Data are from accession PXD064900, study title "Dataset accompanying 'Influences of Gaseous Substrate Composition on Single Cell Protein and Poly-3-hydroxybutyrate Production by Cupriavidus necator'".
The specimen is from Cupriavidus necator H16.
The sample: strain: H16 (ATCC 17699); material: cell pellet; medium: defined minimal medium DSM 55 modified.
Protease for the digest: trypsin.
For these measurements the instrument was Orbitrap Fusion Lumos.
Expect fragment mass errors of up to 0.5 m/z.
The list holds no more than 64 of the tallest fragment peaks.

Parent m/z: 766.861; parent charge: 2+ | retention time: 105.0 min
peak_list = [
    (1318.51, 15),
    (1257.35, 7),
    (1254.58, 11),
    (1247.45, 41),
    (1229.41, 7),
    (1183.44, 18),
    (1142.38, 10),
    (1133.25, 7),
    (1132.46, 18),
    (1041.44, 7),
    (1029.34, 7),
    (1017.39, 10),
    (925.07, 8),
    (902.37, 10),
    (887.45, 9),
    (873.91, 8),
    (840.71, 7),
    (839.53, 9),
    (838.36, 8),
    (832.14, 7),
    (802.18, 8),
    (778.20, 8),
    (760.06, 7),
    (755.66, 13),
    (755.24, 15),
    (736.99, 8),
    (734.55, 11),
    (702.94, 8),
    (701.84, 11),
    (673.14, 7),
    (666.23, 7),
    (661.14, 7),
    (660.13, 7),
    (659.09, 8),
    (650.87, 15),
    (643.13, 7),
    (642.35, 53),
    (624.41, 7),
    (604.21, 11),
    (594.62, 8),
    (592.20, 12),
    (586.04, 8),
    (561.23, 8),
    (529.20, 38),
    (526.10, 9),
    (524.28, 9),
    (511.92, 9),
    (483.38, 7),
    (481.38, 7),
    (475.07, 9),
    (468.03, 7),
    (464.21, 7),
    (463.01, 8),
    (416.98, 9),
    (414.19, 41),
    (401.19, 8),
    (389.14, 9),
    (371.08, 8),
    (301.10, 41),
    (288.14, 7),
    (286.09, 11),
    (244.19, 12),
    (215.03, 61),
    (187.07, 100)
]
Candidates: {"DVADDDM(+15.99)ILDIGPK": "99%"}
Calculated mass: 1531.7076 Da
Explained intensity: 57%
Bonds covered: 11 of 13
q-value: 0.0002
Measured neutral mass: 1531.707 Da
Residues the ladder does not order: D1-V2, P13-K14
Peak identities: 187.07 (a2) | 215.03 (b2) | 244.19 (y2) | 286.09 (b3) | 301.10 (y3) | 401.19 (b4) | 414.19 (y4) | 529.20 (y5) | 642.35 (y6) | 650.87 (y12-H2O^2) | 755.24 (y7) | 760.06 (b7-H2O) | 778.20 (b7) | 902.37 (y8) | 1017.39 (y9) | 1132.46 (y10) | 1229.41 (y11-H2O) | 1247.45 (y11) | 1318.51 (y12)